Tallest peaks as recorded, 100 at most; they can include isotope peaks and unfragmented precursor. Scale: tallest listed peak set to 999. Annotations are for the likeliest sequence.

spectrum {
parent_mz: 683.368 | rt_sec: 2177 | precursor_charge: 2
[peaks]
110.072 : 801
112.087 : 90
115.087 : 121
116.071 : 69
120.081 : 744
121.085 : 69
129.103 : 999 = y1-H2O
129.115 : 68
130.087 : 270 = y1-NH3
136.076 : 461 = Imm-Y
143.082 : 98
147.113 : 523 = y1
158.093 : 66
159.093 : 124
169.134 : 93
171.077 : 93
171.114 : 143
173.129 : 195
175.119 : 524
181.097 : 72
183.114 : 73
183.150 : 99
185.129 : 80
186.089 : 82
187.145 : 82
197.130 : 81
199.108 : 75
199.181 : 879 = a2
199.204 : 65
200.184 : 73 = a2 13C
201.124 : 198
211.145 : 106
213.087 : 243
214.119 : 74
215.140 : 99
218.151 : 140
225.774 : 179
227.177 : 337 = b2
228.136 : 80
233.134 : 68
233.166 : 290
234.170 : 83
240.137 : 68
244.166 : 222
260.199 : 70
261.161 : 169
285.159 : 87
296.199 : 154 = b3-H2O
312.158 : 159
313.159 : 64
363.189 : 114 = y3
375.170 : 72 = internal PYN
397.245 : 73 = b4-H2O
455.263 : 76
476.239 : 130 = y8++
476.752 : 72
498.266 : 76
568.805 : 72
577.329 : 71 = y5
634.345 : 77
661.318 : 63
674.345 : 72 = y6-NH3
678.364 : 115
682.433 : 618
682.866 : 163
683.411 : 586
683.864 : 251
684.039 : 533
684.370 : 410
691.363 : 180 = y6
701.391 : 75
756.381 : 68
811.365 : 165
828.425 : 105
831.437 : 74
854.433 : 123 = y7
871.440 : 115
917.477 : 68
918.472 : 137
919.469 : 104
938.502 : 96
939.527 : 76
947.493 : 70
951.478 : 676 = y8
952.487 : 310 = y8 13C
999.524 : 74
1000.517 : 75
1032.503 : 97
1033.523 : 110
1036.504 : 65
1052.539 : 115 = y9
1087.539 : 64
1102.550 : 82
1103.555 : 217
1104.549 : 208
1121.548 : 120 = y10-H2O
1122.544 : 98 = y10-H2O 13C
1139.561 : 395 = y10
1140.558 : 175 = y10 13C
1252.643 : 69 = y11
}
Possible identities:
1. LLSTPYNTLSEK | very high
Calculated monoisotopic mass: 1364.7187 Da
Share of listed intensity explained: 36%
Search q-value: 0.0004
Neutral mass: 1364.721 Da

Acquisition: Digested with trypsin. Ions fragmented via HCD.